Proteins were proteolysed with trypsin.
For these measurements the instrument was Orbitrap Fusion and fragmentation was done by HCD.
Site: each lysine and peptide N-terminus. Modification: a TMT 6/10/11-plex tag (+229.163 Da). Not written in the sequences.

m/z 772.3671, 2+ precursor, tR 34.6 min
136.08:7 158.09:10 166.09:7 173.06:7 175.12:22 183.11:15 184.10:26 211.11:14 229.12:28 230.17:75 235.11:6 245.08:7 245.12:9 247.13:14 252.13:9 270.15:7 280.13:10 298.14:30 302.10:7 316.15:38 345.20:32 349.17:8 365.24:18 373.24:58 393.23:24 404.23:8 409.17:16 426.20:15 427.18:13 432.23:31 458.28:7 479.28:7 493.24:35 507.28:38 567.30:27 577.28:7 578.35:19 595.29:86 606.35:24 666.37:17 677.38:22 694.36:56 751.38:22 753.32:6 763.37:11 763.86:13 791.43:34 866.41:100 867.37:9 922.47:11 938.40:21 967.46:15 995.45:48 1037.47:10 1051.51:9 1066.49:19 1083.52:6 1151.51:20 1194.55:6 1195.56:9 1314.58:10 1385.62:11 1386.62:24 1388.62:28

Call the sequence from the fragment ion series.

Converting the precursor at m/z 772.3671 (2+) to neutral mass gives 1542.720 Da.

y series, reading in from the C-terminus, initial value water plus a proton (19.018):
y1 175.12: +156.10 = R
y 493.24: +318.12 = unidentified residues
y 753.32: +260.08 = tentatively E + M, order unknown
y 867.37: +114.05 = N
y 938.40: +71.03 = A
y 1037.47: +99.07 = V
y 1151.51: +114.04 = N
Remaining mass between the last y ion and MH+: 392.22 = Y with the terminal +229.16

For the b series, read from the N-terminus and start from a proton (1.007):
b1 393.23: +392.22 = Y with the terminal +229.16
b2 507.28: +114.05 = N
b3 606.35: +99.07 = V
b4 677.38: +71.03 = A
b5 791.43: +114.05 = N
b6 922.47: +131.04 = M
b7 1051.51: +129.04 = E
b9 1195.56: +144.05 = tentatively G + S, order unknown
Last b ion to MH+ minus water: 330.16 = unidentified residues

Given the precursor mass, the b ion at 1195.56 and the y ion at 175.12 break bonds that are 174.05 apart: tentatively A + C, or S + S, order unknown

From these steps alone: YNVANME[gap 144.05][gap 174.05]R.

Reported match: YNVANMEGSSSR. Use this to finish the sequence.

144.05 Da is GS, whose residues add up to 144.053.
174.05 Da is SS, whose residues add up to 174.064.
The peptide's calculated mass is 1542.730 Da.

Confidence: high, 90%
Fragment assignments:
mz,ion
175.12,y1
493.24,y5
753.32,y7
867.37,y8
938.40,y9
1037.47,y10
1151.51,y11
393.23,b1
507.28,b2
606.35,b3
677.38,b4
791.43,b5
922.47,b6
1051.51,b7
1195.56,b9
158.09,y1-NH3
245.12,y2-NH3
365.24,a1
479.28,a2
578.35,a3
763.37,parent-H2O++
763.86,parent-NH3++
136.08,imm. Y
230.17,tag ion